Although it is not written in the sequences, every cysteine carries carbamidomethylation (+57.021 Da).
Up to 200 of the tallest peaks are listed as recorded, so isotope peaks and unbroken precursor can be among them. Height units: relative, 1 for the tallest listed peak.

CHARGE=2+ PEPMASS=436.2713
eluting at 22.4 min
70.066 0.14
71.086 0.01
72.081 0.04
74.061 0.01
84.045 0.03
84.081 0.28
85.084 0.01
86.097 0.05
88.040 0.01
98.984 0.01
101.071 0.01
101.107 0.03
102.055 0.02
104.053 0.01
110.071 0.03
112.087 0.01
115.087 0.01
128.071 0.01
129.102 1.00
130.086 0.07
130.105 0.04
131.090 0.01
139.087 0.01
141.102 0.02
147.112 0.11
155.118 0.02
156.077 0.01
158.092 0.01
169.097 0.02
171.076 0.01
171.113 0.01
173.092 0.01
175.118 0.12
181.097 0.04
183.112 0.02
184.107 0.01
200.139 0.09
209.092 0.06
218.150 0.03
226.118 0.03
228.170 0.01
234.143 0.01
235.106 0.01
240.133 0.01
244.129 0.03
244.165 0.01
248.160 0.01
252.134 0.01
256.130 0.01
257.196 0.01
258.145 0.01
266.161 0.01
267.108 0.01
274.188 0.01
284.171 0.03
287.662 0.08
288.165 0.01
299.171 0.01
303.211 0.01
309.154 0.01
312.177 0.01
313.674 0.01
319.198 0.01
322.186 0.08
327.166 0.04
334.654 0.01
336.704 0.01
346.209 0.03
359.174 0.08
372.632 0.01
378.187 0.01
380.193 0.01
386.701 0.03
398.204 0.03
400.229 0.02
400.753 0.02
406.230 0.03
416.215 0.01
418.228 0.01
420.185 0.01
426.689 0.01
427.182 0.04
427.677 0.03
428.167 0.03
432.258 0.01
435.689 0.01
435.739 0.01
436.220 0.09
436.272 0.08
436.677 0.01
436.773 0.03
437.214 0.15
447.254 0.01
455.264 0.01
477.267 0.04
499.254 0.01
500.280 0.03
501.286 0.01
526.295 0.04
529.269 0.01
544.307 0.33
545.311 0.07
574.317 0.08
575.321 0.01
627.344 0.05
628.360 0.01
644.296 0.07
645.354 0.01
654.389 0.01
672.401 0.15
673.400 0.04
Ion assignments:
mz,ion
147.112,y1
218.150,y2
346.209,y4
447.254,y5
544.307,y6
672.401,y7
336.704,y7²⁺
400.753,y8²⁺
200.139,b2
654.389,b7
129.102,y1-H2O
130.086,y1-NH3
526.295,y6-H2O
183.112,b2-NH3
436.272,precursor²⁺
256.130,int. PTG
327.166,int. PTGA
398.204,int. PTGAA
70.066,P immonium
74.061,T immonium
84.081,K-NH3 immonium
101.107,K immonium
85.084,K-NH3 immonium+i
130.105,y1-H2O+i
131.090,y1-NH3+i
436.773,precursor²⁺+i
545.311,y6+i
673.400,y7+i
Candidate sequences:
* AKKPTGAAK (0.99)
Modifications: none
Chemical formula: C38H70N12O11
Theoretical neutral mass: 870.5287 Da
Mass error: -0.7 ppm
Share of listed intensity explained: 59%
Bonds covered: 7 of 8
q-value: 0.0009
Protein's organism: Macaca mulatta

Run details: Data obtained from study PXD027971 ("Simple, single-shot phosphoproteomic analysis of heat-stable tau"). Organisms in this study: Macaca mulatta and Rattus norvegicus. Experimental condition: material: dorsolateral prefrontal cortex; time: 19.5 years of age; age group: aged, low tau phosphorylation; extract: heat-stable fraction, total lysate (unenriched). Proteins were digested with trypsin. Measured on Q Exactive.